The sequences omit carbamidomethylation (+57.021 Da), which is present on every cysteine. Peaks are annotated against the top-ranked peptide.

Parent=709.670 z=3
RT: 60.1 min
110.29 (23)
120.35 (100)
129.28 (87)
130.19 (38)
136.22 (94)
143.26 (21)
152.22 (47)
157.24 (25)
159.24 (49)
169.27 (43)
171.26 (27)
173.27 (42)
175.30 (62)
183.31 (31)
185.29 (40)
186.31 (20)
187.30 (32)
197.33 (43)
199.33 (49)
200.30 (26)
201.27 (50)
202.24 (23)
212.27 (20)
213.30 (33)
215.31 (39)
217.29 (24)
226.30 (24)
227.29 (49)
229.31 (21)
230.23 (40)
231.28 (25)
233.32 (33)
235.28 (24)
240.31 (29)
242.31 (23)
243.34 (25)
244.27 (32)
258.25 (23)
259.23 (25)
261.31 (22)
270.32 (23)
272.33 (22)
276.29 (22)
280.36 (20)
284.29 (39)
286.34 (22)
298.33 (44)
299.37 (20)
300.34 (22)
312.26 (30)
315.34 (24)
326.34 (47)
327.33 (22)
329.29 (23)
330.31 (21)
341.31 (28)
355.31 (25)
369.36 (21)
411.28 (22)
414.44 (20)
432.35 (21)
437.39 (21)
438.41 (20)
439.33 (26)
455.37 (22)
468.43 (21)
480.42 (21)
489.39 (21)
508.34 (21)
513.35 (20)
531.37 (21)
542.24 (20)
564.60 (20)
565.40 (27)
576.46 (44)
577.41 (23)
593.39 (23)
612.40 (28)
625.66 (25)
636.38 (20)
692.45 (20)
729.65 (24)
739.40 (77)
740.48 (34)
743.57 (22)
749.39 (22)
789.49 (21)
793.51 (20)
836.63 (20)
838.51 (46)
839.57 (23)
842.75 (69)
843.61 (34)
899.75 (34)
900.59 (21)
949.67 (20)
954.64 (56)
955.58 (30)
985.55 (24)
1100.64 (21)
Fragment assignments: 175.30 [y1], 152.22 [y2^2], 489.39 [y3], 576.46 [y4], 739.40 [y5], 838.51 [y6], 985.55 [y7], 1100.64 [y8], 258.25 [b2], 531.37 [b5], 157.24 [y1-H2O], 240.31 [b2-H2O], 513.35 [b5-H2O], 230.23 [a2], 120.35 [F immonium], 136.22 [Y immonium], 159.24 [W immonium], 577.41 [y4 iso1], 740.48 [y5 iso1], 839.57 [y6 iso1]
Match: WADGTPVTAQDFVYSWQR, confident, 99%
PTMs: none | Elemental formula: C98H135N25O29 | Cleavages seen: 10 of 17 | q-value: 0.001 | Protein: Periplasmic murein peptide-binding protein MppA (mppA, P77348) | Observed mass: 2125.988 Da

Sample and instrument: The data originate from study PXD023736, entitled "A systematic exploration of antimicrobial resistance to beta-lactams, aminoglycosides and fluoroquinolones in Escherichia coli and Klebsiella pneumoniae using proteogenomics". Organism: Escherichia coli. Experimental condition: material: cell pellet; medium: Mueller-Hinton II broth; time: overnight culture. Enzymatic digestion was performed using trypsin. The instrument in this experiment was Orbitrap Fusion Lumos; ions were fragmented by HCD. Expect fragment mass errors of up to 0.5 m/z.